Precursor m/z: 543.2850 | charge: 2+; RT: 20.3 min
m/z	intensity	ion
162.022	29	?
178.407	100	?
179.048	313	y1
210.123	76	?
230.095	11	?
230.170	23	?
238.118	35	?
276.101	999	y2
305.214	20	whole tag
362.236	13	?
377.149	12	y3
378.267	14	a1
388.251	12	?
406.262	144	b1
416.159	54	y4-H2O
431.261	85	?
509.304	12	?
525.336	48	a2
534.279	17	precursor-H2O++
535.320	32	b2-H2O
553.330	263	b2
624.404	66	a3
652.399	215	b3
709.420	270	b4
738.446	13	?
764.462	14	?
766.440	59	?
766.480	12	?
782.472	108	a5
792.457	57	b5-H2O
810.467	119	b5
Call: (+304.21)-TFVGTPC(+57.02), probability 99%
Modified residues: a TMTpro tag on the N-terminus and carbamidomethylation on C7; Monoisotopic mass: 1084.5548 Da; Mass error: +0.6 ppm; Backbone bonds with an ion: 6 of 6; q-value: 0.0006; Order taken from the database: none

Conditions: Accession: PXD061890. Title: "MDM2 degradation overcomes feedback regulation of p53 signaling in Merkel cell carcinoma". This sample is of Homo sapiens origin. For digestion, trypsin was used. The measurements used Orbitrap Fusion Lumos as the mass spectrometer and HCD for fragmentation.